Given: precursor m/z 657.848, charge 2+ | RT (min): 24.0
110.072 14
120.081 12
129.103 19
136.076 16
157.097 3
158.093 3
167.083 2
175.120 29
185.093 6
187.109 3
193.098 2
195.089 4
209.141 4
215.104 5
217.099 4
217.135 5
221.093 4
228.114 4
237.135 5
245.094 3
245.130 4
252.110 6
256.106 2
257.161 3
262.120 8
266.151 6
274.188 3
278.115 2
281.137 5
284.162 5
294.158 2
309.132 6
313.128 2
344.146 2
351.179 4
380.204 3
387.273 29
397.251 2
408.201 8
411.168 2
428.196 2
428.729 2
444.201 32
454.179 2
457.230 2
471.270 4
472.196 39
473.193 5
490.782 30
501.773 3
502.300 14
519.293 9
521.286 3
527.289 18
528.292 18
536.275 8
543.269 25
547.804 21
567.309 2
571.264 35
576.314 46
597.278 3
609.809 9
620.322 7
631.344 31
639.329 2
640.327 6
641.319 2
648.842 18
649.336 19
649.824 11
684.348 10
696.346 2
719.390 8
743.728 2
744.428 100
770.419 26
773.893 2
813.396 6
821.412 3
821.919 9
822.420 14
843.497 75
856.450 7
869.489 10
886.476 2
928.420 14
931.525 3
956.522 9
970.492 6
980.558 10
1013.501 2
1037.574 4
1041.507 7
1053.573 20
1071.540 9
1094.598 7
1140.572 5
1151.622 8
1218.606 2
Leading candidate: YGGGHVIEDLVR, probability 99%
Modifications: none
Molecular formula: C58H91N17O18
Share of listed intensity explained: 66%
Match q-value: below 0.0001
Organism: Nitratidesulfovibrio vulgaris
Precursor neutral mass: 1313.681 Da
Explained peaks:
mz,ion
175.120,y1
274.188,y2
387.273,y3
502.300,y4
631.344,y5
744.428,y6
843.497,y7
980.558,y8
490.782,y8^2
1037.574,y9
519.293,y9^2
1094.598,y10
547.804,y10^2
1151.622,y11
576.314,y11^2
221.093,b2
278.115,b3
472.196,b5
571.264,b6
684.348,b7
813.396,b8
928.420,b9
1041.507,b10
1140.572,b11
158.093,y1-NH3
257.161,y2-NH3
567.309,y11-H2O^2
193.098,a2
444.201,a5
543.269,a6
648.842,parent-H2O^2
649.336,parent-NH3^2
195.089,internal GH
209.141,internal HV-CO
237.135,internal HV
252.110,internal GGH
294.158,internal GHV
309.132,internal GGGH
351.179,internal GGHV
457.230,internal VIED
110.072,immonium H
136.076,immonium Y
Probably mixed in: FNPSVIEGPAGAR/2 at m/z 657.85, with b2 262.120, y5 471.270, y6 528.292, y8 770.419, y9 869.489, y10 956.522, y11 1053.573

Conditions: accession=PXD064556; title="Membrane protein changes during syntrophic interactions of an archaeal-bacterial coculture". The study covers Nitratidesulfovibrio vulgaris str. Hildenborough and Methanococcus maripaludis S2. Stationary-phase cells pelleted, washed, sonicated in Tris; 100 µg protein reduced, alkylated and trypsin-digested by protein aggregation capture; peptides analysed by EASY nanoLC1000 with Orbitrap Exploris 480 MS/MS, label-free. Protease used: trypsin. Spectra were acquired by HCD fragmentation; the instrument was Orbitrap Exploris 480.